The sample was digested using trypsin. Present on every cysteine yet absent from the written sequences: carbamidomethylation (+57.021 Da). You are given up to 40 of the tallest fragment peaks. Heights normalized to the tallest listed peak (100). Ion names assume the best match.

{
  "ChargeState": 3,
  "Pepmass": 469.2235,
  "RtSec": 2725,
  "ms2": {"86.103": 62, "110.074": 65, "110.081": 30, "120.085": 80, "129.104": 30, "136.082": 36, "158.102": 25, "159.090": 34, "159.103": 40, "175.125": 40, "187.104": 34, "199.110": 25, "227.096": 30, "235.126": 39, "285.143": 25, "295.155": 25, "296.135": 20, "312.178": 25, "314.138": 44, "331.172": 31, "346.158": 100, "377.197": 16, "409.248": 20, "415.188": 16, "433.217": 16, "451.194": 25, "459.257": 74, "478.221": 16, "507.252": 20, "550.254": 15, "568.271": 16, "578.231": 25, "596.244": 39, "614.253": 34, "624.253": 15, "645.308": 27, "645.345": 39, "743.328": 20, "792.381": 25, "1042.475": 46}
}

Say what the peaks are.
y1 at 175.125, y2 at 312.178, y3 at 459.257, y4 at 645.308, y5 at 792.381, y6^2+ at 478.221, y7 at 1042.475, b2 at 235.126, b4 at 451.194, b5 at 614.253, y2-NH3 at 295.155, b3-H2O at 346.158, b5-H2O at 596.244, b6-H2O at 743.328, internal-PES at 314.138, imm. H at 110.074, imm. W at 159.090

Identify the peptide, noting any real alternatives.
HPESYFWFHR, probability 0.99

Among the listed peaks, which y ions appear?
y1, y2, y3, y4, y5, y6 and y7.